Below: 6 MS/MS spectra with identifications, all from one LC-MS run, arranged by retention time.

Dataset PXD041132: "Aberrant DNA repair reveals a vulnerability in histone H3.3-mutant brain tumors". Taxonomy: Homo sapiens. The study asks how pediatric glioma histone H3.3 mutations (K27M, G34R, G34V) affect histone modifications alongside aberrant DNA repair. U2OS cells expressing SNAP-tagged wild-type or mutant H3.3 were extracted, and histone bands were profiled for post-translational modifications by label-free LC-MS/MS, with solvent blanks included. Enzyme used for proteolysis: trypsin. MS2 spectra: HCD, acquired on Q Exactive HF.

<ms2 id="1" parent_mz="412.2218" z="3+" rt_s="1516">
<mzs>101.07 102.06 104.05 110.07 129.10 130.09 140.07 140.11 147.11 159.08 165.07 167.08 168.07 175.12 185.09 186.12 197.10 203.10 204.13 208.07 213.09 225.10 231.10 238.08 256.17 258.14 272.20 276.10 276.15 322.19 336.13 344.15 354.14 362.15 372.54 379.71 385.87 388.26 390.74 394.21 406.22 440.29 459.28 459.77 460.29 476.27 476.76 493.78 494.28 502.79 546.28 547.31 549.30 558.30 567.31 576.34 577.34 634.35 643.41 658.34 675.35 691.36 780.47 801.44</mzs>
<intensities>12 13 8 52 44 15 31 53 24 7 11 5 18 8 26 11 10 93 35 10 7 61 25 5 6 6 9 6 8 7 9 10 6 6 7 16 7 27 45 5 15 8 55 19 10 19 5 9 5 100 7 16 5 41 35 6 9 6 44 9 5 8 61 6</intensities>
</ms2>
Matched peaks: 502.79 (y8^2), 203.10 (a2), 780.47 (y6), 225.10 (int(SH)), 110.07 (imm H), 390.74 (y6^2), 643.41 (y5), 129.10 (y1-H2O), 558.30 (y9-H2O^2), 567.31 (y9^2), 204.13 (y2), 388.26 (y3), 231.10 (b2), 147.11 (y1), 406.22 (parent-H2O^3), 130.09 (y1-NH3), 102.06 (imm E), 186.12 (y2-H2O), 197.10 (int(SH-CO)), 336.13 (int(ESH-H2O)), 577.34 (int(HK[Propionyl]AK[Propionyl])), 493.78 (y8-H2O^2), 440.29 (int(K[Propionyl]AK[Propionyl])), 322.19 (int(HK[Propionyl])), 546.28 (int(SHHK[Propionyl])), 213.09 (b2-H2O), 256.17 (int(K[Propionyl]A)), 354.14 (int(ESH)), 494.28 (y8-NH3^2)
Top candidate: TESHHK[Propionyl]AK[Propionyl]GK
Estimated probability: 90%

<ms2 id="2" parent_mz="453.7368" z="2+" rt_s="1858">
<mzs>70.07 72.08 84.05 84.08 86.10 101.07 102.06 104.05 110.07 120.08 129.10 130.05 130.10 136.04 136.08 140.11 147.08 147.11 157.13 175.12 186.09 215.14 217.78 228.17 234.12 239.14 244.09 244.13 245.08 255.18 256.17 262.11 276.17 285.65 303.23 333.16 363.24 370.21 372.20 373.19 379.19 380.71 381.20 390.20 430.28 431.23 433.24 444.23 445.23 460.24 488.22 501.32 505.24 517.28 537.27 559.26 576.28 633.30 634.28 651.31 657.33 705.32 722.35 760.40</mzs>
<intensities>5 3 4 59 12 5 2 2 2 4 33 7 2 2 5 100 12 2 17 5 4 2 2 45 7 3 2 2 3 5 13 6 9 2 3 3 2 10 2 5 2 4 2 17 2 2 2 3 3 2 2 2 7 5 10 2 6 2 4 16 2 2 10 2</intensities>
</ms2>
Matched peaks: 84.08 (imm K-NH3), 228.17 (a2), 390.20 (y3), 157.13 (a1), 651.31 (y5), 256.17 (b2), 147.08 (y1), 537.27 (y4), 370.21 (b3), 722.35 (y6), 505.24 (int(NFKD)), 130.05 (y1-NH3), 262.11 (y2), 517.28 (b4), 101.07 (imm Q), 84.05 (imm Q-NH3), 380.71 (b6^2), 634.28 (y5-NH3), 120.08 (imm F), 333.16 (int(ANF)), 239.14 (b2-NH3), 245.08 (y2-NH3), 445.23 (parent-NH3^2), 705.32 (y6-NH3), 760.40 (b6), 244.09 (y2-H2O), 633.30 (y5-H2O)
Top candidate: K[Propionyl]ANFKDQ
Estimated probability: 90%

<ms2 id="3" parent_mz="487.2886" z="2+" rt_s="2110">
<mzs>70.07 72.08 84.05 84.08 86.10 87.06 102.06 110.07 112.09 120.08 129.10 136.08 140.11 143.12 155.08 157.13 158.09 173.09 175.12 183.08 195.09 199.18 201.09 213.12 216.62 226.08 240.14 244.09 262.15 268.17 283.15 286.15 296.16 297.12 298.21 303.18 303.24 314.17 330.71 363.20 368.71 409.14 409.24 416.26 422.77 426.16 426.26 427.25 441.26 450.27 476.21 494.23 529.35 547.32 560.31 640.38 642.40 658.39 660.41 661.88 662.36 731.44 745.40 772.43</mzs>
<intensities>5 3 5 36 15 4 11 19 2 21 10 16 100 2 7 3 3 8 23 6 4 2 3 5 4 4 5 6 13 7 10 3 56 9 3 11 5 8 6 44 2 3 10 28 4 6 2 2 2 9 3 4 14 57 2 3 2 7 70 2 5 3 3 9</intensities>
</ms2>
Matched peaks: 660.41 (y5), 547.32 (y4), 296.16 (b2-H2O), 363.20 (y3), 175.12 (y1), 86.10 (imm L/I), 262.15 (y2), 102.06 (a1), 409.24 (b3-H2O), 314.17 (b2), 330.71 (y5^2), 84.05 (imm E-H2O), 422.77 (y6^2), 158.09 (y1-NH3), 298.21 (int(K[Propionyl]L)), 112.09 (imm R-NH3), 427.25 (b3)
Top candidate: EK[Propionyl]LK[Propionyl]TSR
Estimated probability: 90%

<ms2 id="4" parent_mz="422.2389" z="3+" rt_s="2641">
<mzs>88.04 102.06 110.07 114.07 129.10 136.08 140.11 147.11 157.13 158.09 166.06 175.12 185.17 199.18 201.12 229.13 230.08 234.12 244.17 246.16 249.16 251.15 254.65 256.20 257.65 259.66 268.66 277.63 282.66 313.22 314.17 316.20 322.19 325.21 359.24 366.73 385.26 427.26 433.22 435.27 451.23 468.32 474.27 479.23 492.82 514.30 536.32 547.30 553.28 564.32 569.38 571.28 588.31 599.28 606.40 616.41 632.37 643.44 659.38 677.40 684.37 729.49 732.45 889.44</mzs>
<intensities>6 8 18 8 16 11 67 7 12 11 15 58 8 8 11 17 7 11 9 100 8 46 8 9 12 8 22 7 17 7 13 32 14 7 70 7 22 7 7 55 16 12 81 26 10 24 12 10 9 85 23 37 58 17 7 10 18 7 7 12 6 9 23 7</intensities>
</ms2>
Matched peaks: 246.16 (y2), 564.32 (b4), 474.27 (y4), 359.24 (y3), 175.12 (y1), 588.31 (y5), 435.27 (b3), 251.15 (b2), 571.28 (y5-NH3), 110.07 (imm H), 229.13 (y2-NH3), 282.66 (b4^2), 451.23 (int(HK[Propionyl]E)), 322.19 (int(HK[Propionyl])), 314.17 (int(K[Propionyl]E)), 677.40 (b5), 536.32 (a4), 158.09 (y1-NH3), 102.06 (imm E), 230.08 (int(ND)), 433.22 (int(HK[Propionyl]E-H2O)), 659.38 (b5-H2O), 427.26 (int(K[Propionyl]EL)), 889.44 (b7-NH3), 88.04 (imm D), 684.37 (y6-NH3)
Top candidate: IHK[Propionyl]ELNDLAR
Estimated probability: 90%

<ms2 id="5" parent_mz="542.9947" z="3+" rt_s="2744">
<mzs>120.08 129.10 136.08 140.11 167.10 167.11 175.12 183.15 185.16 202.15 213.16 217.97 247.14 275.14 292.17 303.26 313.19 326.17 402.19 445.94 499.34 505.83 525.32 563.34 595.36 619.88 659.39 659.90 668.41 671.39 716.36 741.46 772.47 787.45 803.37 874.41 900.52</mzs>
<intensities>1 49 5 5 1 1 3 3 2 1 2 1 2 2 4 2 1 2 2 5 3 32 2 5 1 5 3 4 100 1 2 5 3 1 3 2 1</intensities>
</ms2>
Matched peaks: 668.41 (y10^2), 505.83 (y7^2), 136.08 (imm Y), 563.34 (y8^2), 445.94 (y10^3), 741.46 (y5), 619.88 (y9^2), 292.17 (b2), 659.90 (y10-NH3^2), 175.12 (y1), 275.14 (b2-NH3), 326.17 (int(PLD)), 595.36 (int(PLDLR))
Top candidate: YKPLDLRPK[Propionyl]K[Propionyl]TR
Estimated probability: 90%

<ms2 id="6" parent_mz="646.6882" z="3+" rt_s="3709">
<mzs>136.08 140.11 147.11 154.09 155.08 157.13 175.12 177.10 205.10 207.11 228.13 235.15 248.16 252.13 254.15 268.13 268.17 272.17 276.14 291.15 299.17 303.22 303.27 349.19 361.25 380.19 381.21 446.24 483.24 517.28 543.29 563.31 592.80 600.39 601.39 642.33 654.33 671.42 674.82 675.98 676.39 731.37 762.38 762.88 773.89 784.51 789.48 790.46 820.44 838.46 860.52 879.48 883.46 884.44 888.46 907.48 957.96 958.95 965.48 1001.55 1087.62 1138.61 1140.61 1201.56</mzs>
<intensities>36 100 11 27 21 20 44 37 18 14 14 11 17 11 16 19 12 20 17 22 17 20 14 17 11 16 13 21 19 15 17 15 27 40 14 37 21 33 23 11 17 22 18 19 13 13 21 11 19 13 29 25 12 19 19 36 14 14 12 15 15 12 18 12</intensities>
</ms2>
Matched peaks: 860.52 (y8), 789.48 (y7), 157.13 (a1), 820.44 (y16^2), 483.24 (b9^2), 676.39 (y6), 299.17 (b2), 248.16 (y2), 1087.62 (y10), 563.31 (y5), 207.11 (b4^2), 965.48 (b9), 361.25 (y3), 147.11 (y1)
Top candidate: K[Propionyl]NGGLGHMNIALLSDLTK
Estimated probability: 90%